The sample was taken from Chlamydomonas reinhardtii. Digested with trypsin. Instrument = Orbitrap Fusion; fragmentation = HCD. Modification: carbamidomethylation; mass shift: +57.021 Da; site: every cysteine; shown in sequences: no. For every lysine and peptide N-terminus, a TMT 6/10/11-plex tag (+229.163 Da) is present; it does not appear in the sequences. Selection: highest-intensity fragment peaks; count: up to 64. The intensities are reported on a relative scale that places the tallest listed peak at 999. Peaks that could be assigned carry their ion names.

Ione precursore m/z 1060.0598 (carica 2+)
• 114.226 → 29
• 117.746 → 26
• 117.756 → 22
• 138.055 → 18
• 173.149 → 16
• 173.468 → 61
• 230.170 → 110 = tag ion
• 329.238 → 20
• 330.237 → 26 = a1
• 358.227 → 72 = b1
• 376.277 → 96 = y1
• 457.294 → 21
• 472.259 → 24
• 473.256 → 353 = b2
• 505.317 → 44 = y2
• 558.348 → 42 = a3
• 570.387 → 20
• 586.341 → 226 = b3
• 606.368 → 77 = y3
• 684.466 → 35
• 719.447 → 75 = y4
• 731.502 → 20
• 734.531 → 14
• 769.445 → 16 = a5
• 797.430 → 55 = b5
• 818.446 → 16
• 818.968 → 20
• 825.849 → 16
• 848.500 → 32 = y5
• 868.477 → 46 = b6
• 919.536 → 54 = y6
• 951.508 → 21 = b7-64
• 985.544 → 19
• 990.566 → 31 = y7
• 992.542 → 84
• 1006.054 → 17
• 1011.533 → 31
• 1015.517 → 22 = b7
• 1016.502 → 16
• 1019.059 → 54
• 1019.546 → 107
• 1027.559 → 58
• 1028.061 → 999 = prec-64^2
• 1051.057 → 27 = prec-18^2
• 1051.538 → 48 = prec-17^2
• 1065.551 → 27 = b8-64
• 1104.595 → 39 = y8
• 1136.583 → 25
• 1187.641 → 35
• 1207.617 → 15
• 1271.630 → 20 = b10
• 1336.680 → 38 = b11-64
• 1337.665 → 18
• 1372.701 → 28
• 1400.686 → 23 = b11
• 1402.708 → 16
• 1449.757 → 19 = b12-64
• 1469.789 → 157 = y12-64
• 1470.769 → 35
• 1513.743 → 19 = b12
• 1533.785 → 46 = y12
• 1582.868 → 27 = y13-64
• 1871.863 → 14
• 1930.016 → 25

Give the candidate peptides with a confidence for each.
QDLPNAM[+15.9949]NAAEITEK, probability 0.99

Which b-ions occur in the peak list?
b1, b2, b3, b5, b6, b7, b10, b11 and b12.

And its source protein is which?
ADP-ribosylation factor (CHLRE_02g142687v5, A8IL29), residues 128 to 142.